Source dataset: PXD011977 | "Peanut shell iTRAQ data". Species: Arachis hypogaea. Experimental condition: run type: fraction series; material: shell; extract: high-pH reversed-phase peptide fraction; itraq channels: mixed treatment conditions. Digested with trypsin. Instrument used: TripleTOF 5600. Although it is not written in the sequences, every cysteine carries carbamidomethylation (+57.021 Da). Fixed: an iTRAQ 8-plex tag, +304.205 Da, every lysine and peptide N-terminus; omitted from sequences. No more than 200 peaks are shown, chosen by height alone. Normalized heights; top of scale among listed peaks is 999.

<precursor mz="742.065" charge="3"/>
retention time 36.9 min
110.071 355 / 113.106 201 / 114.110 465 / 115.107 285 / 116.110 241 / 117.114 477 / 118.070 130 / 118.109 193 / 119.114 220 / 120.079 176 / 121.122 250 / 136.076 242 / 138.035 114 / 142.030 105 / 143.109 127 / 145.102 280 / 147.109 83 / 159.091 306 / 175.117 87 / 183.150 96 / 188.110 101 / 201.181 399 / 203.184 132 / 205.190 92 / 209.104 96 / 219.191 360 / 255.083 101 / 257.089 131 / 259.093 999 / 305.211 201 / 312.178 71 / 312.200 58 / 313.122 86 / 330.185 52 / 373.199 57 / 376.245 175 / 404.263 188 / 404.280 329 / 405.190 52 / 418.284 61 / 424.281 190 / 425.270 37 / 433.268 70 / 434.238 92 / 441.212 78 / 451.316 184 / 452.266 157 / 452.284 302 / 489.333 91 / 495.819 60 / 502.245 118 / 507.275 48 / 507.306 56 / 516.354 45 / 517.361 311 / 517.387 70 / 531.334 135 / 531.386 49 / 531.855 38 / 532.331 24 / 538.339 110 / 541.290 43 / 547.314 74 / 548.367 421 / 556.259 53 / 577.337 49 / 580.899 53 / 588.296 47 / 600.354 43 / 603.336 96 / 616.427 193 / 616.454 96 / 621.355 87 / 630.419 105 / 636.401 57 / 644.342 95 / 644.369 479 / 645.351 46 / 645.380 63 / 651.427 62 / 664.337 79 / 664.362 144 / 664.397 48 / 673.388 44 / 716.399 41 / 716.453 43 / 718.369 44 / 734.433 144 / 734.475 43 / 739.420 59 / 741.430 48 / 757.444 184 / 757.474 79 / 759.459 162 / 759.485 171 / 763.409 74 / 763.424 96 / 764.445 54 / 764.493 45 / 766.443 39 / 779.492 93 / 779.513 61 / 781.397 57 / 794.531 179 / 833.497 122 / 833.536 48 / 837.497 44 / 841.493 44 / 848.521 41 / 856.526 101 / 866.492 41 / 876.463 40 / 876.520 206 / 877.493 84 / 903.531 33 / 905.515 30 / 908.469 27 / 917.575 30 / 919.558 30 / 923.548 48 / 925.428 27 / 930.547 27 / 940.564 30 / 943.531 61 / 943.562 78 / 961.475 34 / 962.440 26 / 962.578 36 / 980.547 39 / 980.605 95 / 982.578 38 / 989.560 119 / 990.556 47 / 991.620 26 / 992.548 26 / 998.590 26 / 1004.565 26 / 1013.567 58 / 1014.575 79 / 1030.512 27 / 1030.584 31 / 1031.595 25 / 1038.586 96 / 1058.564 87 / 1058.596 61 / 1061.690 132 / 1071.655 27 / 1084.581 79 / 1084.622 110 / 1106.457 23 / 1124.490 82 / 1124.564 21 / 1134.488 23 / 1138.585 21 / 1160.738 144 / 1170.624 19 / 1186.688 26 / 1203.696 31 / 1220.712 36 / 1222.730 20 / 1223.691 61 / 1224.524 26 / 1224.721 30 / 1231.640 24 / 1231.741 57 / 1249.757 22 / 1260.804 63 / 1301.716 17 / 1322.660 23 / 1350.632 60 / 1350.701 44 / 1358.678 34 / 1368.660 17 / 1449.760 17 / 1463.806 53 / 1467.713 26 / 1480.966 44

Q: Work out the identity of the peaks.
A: 175.117 = y1+ +R | 434.238 = y4+ +TGT | 547.314 = y5+ +L | 644.369 = y6+ +P | 757.444 = y7+ +L | 856.526 = y8+ +V | 943.562 = y9+ +S | 1058.596 = y10+ +D | 1358.678 = y13+ +GDQ | 404.280 = b1+ +V | 517.361 = b2+ +L | 616.427 = b3+ +V | 779.492 = b4+ +Y | 923.548 = b6+ +SG | 1038.586 = b7+ +D | 1368.660 = b10+ +QDS | 209.104 = y4-NH3++ | 848.521 = b5-H2O+ | 1350.701 = b10-H2O+ | 1449.760 = b11-H2O+ | 136.076 = Imm-Y | 305.211 = whole tag | 113.106 = reporter ion | 114.110 = reporter ion | 115.107 = reporter ion | 116.110 = reporter ion | 117.114 = reporter ion | 118.109 = reporter ion | 119.114 = reporter ion | 121.122 = reporter ion

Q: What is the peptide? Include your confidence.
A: {"VLVYSGDQDSVLPLTGTR": "99%"}